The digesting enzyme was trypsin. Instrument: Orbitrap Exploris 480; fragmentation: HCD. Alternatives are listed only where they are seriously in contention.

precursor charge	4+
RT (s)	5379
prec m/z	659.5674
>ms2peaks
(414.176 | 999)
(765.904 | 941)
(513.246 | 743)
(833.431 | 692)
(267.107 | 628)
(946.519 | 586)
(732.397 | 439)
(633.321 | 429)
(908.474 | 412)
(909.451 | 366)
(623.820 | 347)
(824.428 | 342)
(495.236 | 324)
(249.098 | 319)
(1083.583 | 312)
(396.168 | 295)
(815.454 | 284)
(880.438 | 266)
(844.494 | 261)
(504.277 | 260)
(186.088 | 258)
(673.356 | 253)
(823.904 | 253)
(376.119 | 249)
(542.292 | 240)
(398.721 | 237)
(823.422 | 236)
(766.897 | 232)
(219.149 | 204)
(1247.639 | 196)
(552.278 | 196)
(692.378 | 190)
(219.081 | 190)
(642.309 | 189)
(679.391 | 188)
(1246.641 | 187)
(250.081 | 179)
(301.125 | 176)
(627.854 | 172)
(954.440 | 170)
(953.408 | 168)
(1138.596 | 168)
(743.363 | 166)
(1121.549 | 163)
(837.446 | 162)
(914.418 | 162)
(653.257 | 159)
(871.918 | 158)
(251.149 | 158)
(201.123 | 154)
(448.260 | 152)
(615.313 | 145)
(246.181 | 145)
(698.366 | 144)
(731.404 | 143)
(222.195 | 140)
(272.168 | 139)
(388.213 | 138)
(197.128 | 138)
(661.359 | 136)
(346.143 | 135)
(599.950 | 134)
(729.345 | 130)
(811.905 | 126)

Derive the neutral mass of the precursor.
The m/z less the proton mass (1.00728), all multiplied by 4, is 2634.240 Da.

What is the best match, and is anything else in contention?
1. EHFVFTDNDGQVYHLTVEGNSVK: 0.99

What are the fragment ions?
int(GQ) 186.088
int(TV) 201.123
y2+ 246.181
b2-H2O+ 249.098
int(HL) 251.149
b2+ 267.107
b3-H2O+ 396.168
b3+ 414.176
b4-H2O+ 495.236
y5+ 504.277
b4+ 513.246
y10++ 542.292
y6-H2O+ 615.313
y11++ 623.820
y6+ 633.321
b5-H2O+ 642.309
y12++ 673.356
y7+ 732.397
b6-H2O+ 743.363
y14++ 765.904
y15++ 823.422
y8+ 833.431
y16-NH3++ 871.918
y16++ 880.438
y9+ 946.519
y10+ 1083.583
y11+ 1246.641
y11+ isotope 1247.639